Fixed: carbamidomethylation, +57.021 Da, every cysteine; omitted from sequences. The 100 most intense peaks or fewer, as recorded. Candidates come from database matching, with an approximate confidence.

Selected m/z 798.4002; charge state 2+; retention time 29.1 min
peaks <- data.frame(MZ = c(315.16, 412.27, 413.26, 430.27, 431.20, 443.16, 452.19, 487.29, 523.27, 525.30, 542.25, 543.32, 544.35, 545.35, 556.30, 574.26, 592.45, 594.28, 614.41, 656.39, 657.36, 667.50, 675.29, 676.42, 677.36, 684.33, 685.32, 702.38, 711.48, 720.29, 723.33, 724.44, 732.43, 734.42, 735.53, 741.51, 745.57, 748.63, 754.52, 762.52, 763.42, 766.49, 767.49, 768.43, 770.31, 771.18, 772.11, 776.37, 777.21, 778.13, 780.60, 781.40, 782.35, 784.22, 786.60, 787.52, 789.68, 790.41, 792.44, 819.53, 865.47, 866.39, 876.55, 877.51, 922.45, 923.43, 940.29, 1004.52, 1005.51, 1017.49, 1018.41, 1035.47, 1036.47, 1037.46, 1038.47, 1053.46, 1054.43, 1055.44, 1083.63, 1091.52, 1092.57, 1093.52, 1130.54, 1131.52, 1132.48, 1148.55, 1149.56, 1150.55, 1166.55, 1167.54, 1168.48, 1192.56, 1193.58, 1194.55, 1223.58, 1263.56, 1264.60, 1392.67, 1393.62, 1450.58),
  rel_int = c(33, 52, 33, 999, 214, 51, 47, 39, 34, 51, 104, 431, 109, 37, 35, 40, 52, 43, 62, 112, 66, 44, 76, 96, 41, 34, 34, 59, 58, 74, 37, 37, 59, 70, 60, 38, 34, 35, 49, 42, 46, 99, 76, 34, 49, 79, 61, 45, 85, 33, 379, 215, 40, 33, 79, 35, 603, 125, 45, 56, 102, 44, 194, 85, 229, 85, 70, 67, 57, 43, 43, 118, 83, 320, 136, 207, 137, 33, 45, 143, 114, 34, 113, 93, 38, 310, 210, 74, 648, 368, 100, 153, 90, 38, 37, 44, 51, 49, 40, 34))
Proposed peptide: SSSAATSQGYILPEGK
Probability: 99%
Not ruled out: none close
Formula: C68H110N18O26; Calculated monoisotopic mass: 1594.7839 Da; Precursor mass error: +1.2 ppm; Share of listed intensity explained: 55%; Backbone bonds with an ion: 9 of 15; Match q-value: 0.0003; Precursor neutral mass: 1594.786 Da; Stretches of unproven order: S1-A5, P13-E14, G15-K16
Peak assignments:
mz,ion
412.27,y4-H2O
430.27,y4
431.20,y4 isotope
487.29,b6-H2O
525.30,y5-H2O
543.32,y5
544.35,y5 isotope
574.26,b7-H2O
656.39,y6
720.29,b8
777.21,b9
778.13,b9 isotope
789.68,parent-H2O++
819.53,y7
876.55,y8
877.51,y8 isotope
922.45,b10-H2O
923.43,b10-H2O isotope
1004.52,y9
1035.47,b11-H2O
1053.46,b11
1054.43,b11 isotope
1091.52,y10
1092.57,y10 isotope
1148.55,b12-H2O
1166.55,b12
1167.54,b12 isotope
1192.56,y11
1193.58,y11 isotope
1392.67,b14
1393.62,b14 isotope

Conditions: Recorded for this sample: run type: standard; material: synthetic tryptic peptide pool. Spectra were acquired by CID fragmentation; the instrument was Orbitrap Fusion ETD. Fragment masses are of low resolution, good to about 0.5 m/z. The sample consists of synthetic peptides.